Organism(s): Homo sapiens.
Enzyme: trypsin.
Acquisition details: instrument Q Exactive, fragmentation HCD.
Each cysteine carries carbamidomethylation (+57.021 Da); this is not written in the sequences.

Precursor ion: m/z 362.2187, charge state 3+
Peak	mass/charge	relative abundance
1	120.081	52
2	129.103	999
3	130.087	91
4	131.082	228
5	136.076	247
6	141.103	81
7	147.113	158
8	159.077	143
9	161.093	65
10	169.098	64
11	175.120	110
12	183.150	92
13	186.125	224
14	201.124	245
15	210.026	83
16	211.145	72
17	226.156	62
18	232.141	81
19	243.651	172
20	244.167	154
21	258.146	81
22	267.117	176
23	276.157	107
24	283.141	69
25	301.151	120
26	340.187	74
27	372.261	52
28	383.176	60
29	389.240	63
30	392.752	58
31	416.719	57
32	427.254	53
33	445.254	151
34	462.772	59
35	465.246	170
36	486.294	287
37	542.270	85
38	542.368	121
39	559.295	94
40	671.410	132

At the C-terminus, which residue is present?
Lysine, symbol K.

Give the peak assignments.
129.10 → y1-H2O
486.29 → y4
186.13 → b2
243.65 → y4++
147.11 → y1
671.41 → y6
301.15 → b3
276.16 → y2
130.09 → y1-NH3
258.15 → y2-H2O
340.19 → int PIE
283.14 → b3-H2O
169.10 → b2-NH3
389.24 → y3
392.75 → y7++

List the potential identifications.
GKDIGKPIEK [0.99]

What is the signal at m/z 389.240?
m/z 389.240 is assigned as y3, that is, the last 3 residues (IEK), charge 1+.

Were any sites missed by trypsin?
Cleavage did not occur after K2; the total is 1.

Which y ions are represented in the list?
y1, y2, y3, y4, y6 and y7.